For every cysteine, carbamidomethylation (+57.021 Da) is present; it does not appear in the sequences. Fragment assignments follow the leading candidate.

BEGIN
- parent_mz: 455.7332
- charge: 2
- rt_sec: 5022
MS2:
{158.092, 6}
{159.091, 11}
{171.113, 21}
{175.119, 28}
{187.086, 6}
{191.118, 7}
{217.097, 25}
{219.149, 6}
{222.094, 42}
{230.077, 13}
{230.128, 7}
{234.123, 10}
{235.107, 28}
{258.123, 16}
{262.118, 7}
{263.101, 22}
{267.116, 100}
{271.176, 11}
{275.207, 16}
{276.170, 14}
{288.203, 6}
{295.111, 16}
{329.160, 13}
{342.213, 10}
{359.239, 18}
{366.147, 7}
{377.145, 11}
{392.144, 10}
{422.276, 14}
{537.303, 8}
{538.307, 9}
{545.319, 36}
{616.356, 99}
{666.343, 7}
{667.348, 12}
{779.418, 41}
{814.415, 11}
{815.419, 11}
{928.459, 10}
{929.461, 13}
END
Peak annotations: 175.119: y1, 288.203: y2, 359.239: y3, 545.319: y4, 616.356: y5, 779.418: y6, 295.111: b2, 366.147: b3, 158.092: y1-NH3, 271.176: y2-NH3, 342.213: y3-NH3, 267.116: a2, 230.128: internal AW-CO, 235.107: internal YA, 258.123: internal AW, 329.160: internal AWA, 159.091: imm(W)
Proposed peptide: MYAWAIR
Conf.: 99%
Molecular formula: C43H63N11O9S | Theoretical neutral mass: 909.4531 Da | Precursor mass error: -1.4 ppm | Share of listed intensity explained: 60% | Cleavages seen: 6 of 6 | Protein match: Crotonyl-CoA reductase (ccrA, Q5LXF6) | Protein's organism: Ruegeria pomeroyi | Order not fixed by the main ion series: none

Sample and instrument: The study covers Alteromonas macleodii and Ruegeria pomeroyi DSS-3. Protein extracts, tryptic digest; trap and C18 Reprosil-Gold nanoLC column, 190 min formic acid/acetonitrile gradient; Orbitrap Fusion, orbitrap MS1 at 240000 resolution, data-dependent ion-trap MS/MS, label-free. Recorded for this sample: strain: DSS-3; material: cells; medium: glucose + acetate. Protein cleavage by trypsin. Spectra from Orbitrap Fusion.